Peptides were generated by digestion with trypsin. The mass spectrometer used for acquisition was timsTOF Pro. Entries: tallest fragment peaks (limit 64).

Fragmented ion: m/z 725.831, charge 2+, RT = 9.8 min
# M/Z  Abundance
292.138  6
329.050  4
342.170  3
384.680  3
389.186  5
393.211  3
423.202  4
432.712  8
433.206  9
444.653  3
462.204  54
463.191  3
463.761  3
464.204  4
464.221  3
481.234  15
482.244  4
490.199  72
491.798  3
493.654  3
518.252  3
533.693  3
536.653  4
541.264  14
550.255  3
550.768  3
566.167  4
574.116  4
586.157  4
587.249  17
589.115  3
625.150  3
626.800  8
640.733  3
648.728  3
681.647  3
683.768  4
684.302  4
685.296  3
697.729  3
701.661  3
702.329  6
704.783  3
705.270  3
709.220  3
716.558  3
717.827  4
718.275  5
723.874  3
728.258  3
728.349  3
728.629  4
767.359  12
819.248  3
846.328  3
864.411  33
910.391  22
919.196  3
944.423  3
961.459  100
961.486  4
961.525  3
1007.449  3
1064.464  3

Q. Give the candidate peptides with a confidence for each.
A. [Gln->pyro-Glu]-QSPGHPPPEPGPDR (very high)

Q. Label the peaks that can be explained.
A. 541.26 is y5; 767.36 is y7; 864.41 is y8; 432.71 is y8^2+; 961.46 is y9; 481.23 is y9^2+; 626.80 is y12^2+; 490.20 is b5; 587.25 is b6; 684.30 is b7; 910.39 is b9; 1007.45 is b10; 1064.46 is b11; 462.20 is a5; 292.14 is internal PGH; 389.19 is internal PGHP; 518.25 is internal PPPEP

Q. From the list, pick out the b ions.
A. b5, b6, b7, b9, b10 and b11.

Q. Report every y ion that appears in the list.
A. y5, y7, y8, y9 and y12.

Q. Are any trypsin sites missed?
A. None.

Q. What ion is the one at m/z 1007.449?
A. m/z 1007.449 = b10; the first 10 residues (QSPGHPPPEP), charge 1+.